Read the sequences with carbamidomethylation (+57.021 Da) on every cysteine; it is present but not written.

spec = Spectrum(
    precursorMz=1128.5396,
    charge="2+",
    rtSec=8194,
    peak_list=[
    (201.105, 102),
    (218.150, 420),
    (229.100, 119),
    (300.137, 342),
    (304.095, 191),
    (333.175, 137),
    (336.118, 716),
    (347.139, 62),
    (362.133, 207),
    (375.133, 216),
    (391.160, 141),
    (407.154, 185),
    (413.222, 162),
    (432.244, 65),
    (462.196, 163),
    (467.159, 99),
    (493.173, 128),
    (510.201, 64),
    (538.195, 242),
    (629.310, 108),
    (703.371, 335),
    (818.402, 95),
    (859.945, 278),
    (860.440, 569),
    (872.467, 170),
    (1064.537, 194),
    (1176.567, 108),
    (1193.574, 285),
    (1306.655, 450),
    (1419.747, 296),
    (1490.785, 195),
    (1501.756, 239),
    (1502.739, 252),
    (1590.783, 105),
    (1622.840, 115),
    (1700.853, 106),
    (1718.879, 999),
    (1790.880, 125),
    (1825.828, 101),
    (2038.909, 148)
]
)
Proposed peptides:
* YGDMAPMAIIEFVDRDVDAK (confidence 99%)
Modified residues: none; Formula: C99H154N24O32S2; Theoretical neutral mass: 2255.0602 Da; Precursor error: +2.0 ppm; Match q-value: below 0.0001; Species: Ruegeria pomeroyi; Observed mass: 2255.065 Da; Stretches of unproven order: Y1-D3, P6-M7, F12-V13, R15-D16, A19-K20
Ion assignments: 218.150 (y2+), 333.175 (y3+), 432.244 (y4+), 703.371 (y6+), 818.402 (y7+), 1064.537 (y9+), 1193.574 (y10+), 1306.655 (y11+), 1419.747 (y12+), 1490.785 (y13+), 1718.879 (y15+), 859.945 (y15++), 336.118 (b3+), 467.159 (b4+), 538.195 (b5+), 2038.909 (b18+), 1700.853 (y15-H2O+), 510.201 (a5+), 201.105 (int PM-CO), 229.100 (int PM), 300.137 (int MAP), 304.095 (int GDM), 375.133 (int GDMA), 413.222 (int PMAI), 860.440 (y15++ iso1)

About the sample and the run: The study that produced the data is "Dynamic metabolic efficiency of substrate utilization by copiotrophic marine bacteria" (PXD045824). The study covers Alteromonas macleodii and Ruegeria pomeroyi DSS-3. Sample conditions: strain: DSS-3; material: cells; medium: acetate. Protease for the digest: trypsin. The experiment used Orbitrap Fusion as its mass spectrometer.